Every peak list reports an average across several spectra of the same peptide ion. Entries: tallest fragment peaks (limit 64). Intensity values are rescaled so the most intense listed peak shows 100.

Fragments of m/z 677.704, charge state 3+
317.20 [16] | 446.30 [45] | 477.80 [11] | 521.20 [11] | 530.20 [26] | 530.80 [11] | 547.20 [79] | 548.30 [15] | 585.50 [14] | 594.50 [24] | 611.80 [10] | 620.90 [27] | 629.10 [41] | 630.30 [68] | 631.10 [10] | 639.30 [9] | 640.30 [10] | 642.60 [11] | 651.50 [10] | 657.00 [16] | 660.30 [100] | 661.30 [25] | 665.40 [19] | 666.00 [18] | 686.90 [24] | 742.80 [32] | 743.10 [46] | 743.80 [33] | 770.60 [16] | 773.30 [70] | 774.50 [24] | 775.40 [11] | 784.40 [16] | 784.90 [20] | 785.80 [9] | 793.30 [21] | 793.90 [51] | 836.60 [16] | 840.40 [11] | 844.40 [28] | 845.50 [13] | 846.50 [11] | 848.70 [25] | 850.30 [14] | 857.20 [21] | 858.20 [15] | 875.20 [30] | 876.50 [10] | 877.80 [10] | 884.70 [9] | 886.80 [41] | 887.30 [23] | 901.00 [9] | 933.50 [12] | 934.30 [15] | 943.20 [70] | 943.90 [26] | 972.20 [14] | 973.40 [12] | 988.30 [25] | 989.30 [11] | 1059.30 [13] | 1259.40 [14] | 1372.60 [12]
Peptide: AGDGTTTATVLAQAIITEGLK (90%)
PTMs: none
Elemental formula: C87H151N23O32
Calculated mass: 2030.0895 Da
Cleavages seen: 11 of 20
Source protein: Chaperonin GroEL (groEL, P0A6F5)
Residues: 85-105
Peak labels: 317.20 = y3, 446.30 = y4, 521.20 = b12-H2O++, 530.20 = b12++ or y5-NH3, 547.20 = y5, 548.30 = y5 M+1, 594.50 = b13++, 620.90 = b14-H2O++, 630.30 = b14++, 660.30 = y6, 661.30 = y6 M+1, 743.10 = b16++, 773.30 = y7, 784.40 = b17-H2O++, 793.90 = b17++, 844.40 = y8, 845.50 = y8 M+1, 875.20 = b10, 886.80 = b19++, 943.20 = b20++, 988.30 = b11, 989.30 = b11 M+1, 1059.30 = b12

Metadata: Organism(s): Escherichia coli. The data were collected using CID fragmentation. Fragment m/z values are accurate only to about 0.5.